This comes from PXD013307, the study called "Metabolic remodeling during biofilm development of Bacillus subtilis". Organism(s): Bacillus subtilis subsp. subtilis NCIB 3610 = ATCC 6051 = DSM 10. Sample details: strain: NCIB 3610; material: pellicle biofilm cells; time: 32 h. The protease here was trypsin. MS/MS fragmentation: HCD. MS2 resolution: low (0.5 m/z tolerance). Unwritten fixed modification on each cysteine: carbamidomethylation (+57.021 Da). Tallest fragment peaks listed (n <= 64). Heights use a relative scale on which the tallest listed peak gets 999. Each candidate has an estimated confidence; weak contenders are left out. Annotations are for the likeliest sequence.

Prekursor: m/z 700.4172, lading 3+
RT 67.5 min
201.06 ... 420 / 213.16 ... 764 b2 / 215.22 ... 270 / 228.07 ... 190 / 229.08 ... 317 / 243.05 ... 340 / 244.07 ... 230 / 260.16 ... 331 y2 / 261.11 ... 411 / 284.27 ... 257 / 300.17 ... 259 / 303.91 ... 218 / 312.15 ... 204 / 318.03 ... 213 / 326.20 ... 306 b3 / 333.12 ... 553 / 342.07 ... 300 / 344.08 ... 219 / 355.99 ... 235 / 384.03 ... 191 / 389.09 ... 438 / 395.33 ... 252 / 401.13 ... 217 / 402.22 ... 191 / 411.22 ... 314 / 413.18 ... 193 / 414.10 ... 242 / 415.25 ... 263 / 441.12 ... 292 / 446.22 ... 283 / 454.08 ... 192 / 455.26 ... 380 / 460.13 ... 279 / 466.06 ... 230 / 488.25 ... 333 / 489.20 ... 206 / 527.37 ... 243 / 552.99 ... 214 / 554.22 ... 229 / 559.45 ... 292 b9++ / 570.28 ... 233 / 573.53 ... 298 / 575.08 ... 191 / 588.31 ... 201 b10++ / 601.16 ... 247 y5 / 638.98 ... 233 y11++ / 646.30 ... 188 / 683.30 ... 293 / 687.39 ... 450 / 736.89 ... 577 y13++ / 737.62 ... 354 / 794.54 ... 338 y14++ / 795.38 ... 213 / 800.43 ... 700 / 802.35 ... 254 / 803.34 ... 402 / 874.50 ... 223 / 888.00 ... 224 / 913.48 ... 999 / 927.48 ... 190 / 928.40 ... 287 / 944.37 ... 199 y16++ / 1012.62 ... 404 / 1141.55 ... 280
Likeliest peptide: LVLWDPVFFGVKPELVLK, toss-up, 55%
Observed mass: 2098.230 Da